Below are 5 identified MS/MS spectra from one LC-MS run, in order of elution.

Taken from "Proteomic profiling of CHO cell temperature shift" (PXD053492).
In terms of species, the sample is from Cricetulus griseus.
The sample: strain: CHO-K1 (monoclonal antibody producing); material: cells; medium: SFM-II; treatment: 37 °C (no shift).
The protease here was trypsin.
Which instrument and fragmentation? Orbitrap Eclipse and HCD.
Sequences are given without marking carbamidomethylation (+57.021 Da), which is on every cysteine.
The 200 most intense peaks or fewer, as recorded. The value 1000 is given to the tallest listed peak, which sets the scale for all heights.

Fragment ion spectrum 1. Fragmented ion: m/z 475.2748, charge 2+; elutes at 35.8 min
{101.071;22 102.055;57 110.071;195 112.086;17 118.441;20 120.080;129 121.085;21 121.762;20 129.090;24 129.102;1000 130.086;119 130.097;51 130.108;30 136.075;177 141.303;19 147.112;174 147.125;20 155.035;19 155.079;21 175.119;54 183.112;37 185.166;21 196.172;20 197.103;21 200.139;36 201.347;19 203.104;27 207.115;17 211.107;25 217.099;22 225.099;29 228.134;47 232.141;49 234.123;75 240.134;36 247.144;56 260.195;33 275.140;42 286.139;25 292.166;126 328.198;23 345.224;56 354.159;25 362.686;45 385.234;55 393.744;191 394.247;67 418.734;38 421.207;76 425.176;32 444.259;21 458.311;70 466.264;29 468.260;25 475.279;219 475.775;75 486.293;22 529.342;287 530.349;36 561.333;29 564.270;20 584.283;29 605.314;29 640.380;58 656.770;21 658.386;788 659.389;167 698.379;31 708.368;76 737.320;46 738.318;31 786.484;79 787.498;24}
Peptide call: YKEALLGR
Certainty: near certain
Formula: C43H72N12O12
Error: -4.4 ppm
Peak annotations:
ion	m/z
y1	175.119
y2	232.141
y3	345.224
y4	458.311
y5	529.342
y6	658.386
y7	786.484
y7++	393.744
b2	292.166
b3	421.207
y3-NH3	328.198
y6-H2O	640.380
y7-NH3++	385.234
b2-NH3	275.140
parent-H2O++	466.264
parent++	475.279
immonium E	102.055
immonium R-NH3	112.086
immonium Y	136.075
y7++ 13C	394.247
y5 13C	530.349
y6 13C	659.389

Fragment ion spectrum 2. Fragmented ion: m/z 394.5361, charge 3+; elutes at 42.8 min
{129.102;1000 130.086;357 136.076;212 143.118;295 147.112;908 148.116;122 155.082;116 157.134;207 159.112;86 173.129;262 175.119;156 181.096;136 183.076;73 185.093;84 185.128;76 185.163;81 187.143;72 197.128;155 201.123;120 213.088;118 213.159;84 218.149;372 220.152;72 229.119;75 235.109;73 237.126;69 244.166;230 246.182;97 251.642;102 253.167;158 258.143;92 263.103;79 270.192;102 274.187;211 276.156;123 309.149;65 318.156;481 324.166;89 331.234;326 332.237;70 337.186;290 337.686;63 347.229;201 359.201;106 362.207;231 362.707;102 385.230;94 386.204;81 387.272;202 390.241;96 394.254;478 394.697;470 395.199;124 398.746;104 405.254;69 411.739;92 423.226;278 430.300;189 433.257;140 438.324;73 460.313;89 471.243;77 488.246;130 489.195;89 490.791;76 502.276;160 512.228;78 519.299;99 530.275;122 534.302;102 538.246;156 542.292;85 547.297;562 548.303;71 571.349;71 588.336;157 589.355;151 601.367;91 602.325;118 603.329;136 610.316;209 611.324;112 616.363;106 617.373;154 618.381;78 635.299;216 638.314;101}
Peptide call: LRYNPDFEK
Certainty: near certain
Formula: C54H80N14O16
Error: -1.0 ppm
Peak annotations:
ion	m/z
y1	147.112
y2	276.156
y3	423.226
y4	538.246
y5	635.299
y5++	318.156
b2	270.192
b3	433.257
b4	547.297
y1-H2O	129.102
y1-NH3	130.086
y2-H2O	258.143
y5-H2O++	309.149
b2-NH3	253.167
b4-NH3	530.275
a3	405.254
internal PDFE	489.195
immonium Y	136.076
y1 13C	148.116
b4 13C	548.303

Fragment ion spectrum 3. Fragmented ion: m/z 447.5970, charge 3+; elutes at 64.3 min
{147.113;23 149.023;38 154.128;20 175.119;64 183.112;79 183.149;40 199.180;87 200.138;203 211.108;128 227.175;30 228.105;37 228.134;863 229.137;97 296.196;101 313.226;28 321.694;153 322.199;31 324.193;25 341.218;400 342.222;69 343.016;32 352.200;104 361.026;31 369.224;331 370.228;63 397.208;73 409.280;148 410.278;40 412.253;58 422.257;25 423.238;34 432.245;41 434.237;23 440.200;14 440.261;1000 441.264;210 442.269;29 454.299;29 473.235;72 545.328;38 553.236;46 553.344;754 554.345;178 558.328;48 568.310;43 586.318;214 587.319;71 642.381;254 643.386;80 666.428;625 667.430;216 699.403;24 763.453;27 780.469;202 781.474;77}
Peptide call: KTDGALLPIGEVK
Certainty: very likely
Formula: C60H105N15O19
Error: -1.4 ppm
Peak annotations:
ion	m/z
y1	147.113
y4	432.245
y5	545.328
y6	642.381
y6++	321.694
b5	473.235
b6	586.318
b7	699.403
b6-H2O	568.310
a6	558.328
y6++ 13C	322.199
b6 13C	587.319
y6 13C	643.386
Likely also present: INLIAPPR/2 at m/z 447.28, with y1 175.119, b2 228.134, b3 341.218, y3 369.224, y4 440.261, b4 454.299, y5 553.344, y6 666.428, y7 780.469

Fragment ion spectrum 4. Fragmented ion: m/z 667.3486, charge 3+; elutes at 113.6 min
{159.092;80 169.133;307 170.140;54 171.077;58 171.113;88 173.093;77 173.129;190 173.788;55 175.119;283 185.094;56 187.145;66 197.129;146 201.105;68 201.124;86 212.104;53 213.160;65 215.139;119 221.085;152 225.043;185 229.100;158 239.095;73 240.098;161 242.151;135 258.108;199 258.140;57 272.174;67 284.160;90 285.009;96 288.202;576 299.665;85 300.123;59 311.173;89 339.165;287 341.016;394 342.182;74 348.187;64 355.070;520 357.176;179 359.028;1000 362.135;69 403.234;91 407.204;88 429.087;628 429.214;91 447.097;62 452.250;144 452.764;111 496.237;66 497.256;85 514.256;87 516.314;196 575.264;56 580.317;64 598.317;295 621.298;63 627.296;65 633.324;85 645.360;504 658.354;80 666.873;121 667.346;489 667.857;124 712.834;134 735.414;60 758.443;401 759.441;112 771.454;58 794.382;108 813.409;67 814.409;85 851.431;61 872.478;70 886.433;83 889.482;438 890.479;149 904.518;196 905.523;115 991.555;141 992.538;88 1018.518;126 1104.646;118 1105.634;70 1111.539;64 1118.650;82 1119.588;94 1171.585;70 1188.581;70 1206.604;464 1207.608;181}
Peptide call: EQVLQPVSTEMLELDIR
Certainty: near certain
Formula: C86H146N22O30S
Error: -2.8 ppm
Peak annotations:
ion	m/z
y1	175.119
y2	288.202
y3	403.234
y4	516.314
y5	645.360
y6	758.443
y7	889.482
y8	1018.518
y9	1119.588
y10	1206.604
b2	258.108
b3	357.176
b5	598.317
y10-H2O	1188.581
b2-H2O	240.098
b3-H2O	339.165
b4-H2O	452.250
b5-H2O	580.317
parent+++	667.346
internal PVS	284.160
internal TEM	362.135
y6 13C	759.441
y7 13C	890.479
y10 13C	1207.608

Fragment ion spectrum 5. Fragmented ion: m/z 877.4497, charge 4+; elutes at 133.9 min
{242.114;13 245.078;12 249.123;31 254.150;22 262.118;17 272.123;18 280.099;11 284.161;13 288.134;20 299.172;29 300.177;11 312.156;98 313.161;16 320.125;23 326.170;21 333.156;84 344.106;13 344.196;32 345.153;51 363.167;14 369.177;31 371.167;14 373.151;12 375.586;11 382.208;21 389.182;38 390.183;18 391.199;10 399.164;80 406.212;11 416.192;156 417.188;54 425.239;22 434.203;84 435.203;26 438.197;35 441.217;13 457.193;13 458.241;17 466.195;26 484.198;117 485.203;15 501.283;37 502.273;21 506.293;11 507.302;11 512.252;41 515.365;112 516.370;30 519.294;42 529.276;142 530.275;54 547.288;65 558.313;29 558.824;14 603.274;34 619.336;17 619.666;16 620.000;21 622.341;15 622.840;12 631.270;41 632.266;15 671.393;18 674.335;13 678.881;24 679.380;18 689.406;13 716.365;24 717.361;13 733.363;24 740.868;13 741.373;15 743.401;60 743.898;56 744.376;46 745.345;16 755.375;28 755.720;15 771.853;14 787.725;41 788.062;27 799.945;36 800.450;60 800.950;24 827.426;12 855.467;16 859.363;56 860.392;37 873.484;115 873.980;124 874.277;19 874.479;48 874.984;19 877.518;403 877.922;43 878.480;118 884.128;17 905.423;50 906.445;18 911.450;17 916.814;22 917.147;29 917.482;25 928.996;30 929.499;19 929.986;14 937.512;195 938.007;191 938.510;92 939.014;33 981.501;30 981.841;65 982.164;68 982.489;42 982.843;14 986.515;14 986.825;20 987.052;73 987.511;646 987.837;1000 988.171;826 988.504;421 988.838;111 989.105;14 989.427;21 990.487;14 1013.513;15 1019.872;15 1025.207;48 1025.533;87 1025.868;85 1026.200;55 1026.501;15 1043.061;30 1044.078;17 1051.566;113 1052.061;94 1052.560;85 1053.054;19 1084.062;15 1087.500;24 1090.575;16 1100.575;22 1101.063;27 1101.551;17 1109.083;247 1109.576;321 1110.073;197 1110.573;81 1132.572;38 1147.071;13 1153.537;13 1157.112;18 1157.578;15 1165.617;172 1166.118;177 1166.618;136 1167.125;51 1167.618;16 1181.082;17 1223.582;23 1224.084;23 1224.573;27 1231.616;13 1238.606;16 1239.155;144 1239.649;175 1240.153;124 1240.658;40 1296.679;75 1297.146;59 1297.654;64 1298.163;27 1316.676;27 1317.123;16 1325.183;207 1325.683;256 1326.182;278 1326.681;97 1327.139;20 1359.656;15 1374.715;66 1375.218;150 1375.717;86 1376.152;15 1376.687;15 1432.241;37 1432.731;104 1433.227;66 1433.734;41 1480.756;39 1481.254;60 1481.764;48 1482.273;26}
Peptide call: ANFTLPDVGDFLDEVQFIELQREEADKLVR
Certainty: near certain
Formula: C157H244N40O51
Error: -0.9 ppm
Peak annotations:
ion	m/z
y4	515.365
y9++	558.313
y10++	622.341
y11++	678.881
y12++	743.401
y13++	799.945
y14++	873.484
y15++	937.512
y16++	987.052
y17++	1051.566
y18++	1109.083
y19++	1165.617
y20++	1239.155
y21++	1296.679
y22++	1325.183
y23++	1374.715
y23+++	916.814
y24++	1432.241
y25++	1480.756
y25+++	987.511
y26+++	1025.207
b3	333.156
b4	434.203
b5	547.288
y15-NH3++	928.996
y17-NH3++	1043.061
y18-NH3++	1100.575
y19-NH3++	1157.112
y22-NH3++	1316.676
b4-H2O	416.192
b5-H2O	529.276
a5	519.294
internal DE	245.078
internal FT	249.123
internal NF	262.118
internal DVG	272.123
internal PDV	312.156
internal GDF	320.125
internal LPD	326.170
internal NFT	363.167
internal PDVG	369.177
internal LPDV	425.239
internal PDVGDF	631.270
internal PDV 13C	313.161
b4 13C	435.203
y4 13C	516.370
b5-H2O 13C	530.275
y10++ 13C	622.840
y11++ 13C	679.380
y12++ 13C	743.898
y13++ 13C	800.450
y13++ 13C2	800.950
y14++ 13C	873.980
y14++ 13C2	874.479
y14++ 13C3	874.984
y23+++ 13C	917.147
y23+++ 13C2	917.482
y15-NH3++ 13C	929.499
y15++ 13C	938.007
y15++ 13C2	938.510
y15++ 13C3	939.014
y25+++ 13C	987.837
y25+++ 13C2	988.171
y25+++ 13C3	988.504
y26+++ 13C	1025.533
y26+++ 13C2	1025.868
y26+++ 13C3	1026.200
y17++ 13C	1052.061
y17++ 13C2	1052.560
y17++ 13C3	1053.054
y18++ 13C	1109.576
y18++ 13C2	1110.073
y18++ 13C3	1110.573
y19++ 13C	1166.118
y19++ 13C2	1166.618
y19++ 13C3	1167.125
y20++ 13C	1239.649
y20++ 13C2	1240.153
y20++ 13C3	1240.658
y22++ 13C	1325.683
y22++ 13C2	1326.182
y22++ 13C3	1326.681
y23++ 13C	1375.218
y23++ 13C2	1375.717
y25++ 13C	1481.254
y25++ 13C2	1481.764
y25++ 13C3	1482.273